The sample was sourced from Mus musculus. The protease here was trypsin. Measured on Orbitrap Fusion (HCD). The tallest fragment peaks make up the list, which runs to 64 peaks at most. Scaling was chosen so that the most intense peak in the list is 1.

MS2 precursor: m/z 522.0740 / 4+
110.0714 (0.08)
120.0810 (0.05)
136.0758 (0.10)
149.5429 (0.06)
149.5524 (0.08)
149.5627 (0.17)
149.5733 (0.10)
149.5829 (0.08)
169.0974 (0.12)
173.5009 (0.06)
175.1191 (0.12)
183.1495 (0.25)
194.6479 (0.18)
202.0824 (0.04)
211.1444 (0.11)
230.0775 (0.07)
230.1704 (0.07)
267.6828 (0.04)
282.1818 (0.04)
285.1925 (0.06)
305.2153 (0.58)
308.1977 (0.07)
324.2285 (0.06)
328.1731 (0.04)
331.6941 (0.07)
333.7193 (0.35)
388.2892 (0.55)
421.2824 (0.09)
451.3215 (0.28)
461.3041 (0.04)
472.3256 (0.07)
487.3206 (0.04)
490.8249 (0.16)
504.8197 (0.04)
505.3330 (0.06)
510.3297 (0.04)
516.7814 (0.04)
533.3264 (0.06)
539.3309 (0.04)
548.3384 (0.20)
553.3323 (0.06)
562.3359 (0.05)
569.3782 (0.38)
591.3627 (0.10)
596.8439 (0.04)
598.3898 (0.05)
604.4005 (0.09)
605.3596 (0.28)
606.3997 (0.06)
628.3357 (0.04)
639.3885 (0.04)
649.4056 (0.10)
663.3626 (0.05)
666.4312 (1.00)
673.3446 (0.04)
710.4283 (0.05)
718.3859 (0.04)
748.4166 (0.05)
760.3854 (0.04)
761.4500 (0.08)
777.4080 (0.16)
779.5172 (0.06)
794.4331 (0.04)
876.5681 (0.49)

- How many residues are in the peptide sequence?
  Residue count: 13.

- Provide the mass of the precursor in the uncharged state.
  Result 2084.267 Da; calc: (m/z − 1.00728) × 4.

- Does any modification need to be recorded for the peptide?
  Yes. To be listed: a TMTpro tag on K3 and a TMTpro tag on K5.

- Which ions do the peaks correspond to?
  m/z 175.1191: y1+
m/z 472.3256: y4+
m/z 569.3782: y5+
m/z 285.1925: y5++
m/z 666.4312: y6+
m/z 333.7193: y6++
m/z 779.5172: y7+
m/z 876.5681: y8+
m/z 230.0775: b2+
m/z 331.6941: b3++
m/z 777.4080: b4+
m/z 605.3596: b5++
m/z 710.4283: b7++
m/z 649.4056: y6-NH3+
m/z 760.3854: b4-NH3+
m/z 596.8439: b5-NH3++
m/z 202.0824: a2+
m/z 183.1495: internal PL-CO
m/z 211.1444: internal PL
m/z 308.1977: internal PLP
m/z 324.2285: internal PLL
m/z 421.2824: internal LPPL
m/z 548.3384: internal DK[TMTpro]
m/z 663.3626: internal DK[TMTpro]D
m/z 305.2153: whole tag

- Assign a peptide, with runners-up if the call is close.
  NDK[TMTpro]DK[TMTpro]PLPPLLAR (near certain)

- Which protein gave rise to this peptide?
  Chromodomain-helicase-DNA-binding protein 4 (Chd4, Q6PDQ2), residues 1387 to 1399.